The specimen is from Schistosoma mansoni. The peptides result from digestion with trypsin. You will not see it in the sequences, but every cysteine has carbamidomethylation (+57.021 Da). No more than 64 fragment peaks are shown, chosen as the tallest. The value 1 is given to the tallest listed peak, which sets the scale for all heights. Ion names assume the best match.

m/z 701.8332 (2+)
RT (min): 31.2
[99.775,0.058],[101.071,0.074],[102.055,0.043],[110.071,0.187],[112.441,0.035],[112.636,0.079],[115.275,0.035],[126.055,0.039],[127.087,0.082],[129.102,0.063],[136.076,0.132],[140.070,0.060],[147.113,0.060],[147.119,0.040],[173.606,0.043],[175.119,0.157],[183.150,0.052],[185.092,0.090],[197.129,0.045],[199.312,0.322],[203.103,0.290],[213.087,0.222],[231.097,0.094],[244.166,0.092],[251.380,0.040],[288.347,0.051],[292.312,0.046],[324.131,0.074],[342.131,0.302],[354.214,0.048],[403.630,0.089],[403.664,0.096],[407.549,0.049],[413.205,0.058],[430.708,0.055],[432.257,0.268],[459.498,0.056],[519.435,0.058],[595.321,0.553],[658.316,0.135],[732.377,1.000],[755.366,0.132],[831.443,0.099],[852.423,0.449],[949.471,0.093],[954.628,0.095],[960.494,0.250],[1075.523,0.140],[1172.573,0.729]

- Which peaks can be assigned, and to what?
  y1+ (175.119), y4+ (432.257), y5+ (595.321), y6+ (732.377), y7+ (831.443), y8+ (960.494), y9+ (1075.523), y10+ (1172.573), b2+ (231.097), b2-H2O+ (213.087), a2+ (203.103), int. EPD (342.131), immonium E (102.055), immonium H (110.071), immonium Y (136.076)

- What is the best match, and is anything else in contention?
  TEPDEVHYGSLR
ID confidence: confident, 99%

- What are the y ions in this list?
  y1, y4, y5, y6, y7, y8, y9 and y10.

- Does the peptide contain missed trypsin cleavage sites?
  Zero missed sites.

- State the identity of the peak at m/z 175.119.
  Ion: y1+. m/z: 175.119. Corresponds to the last residue (R), charge 1+.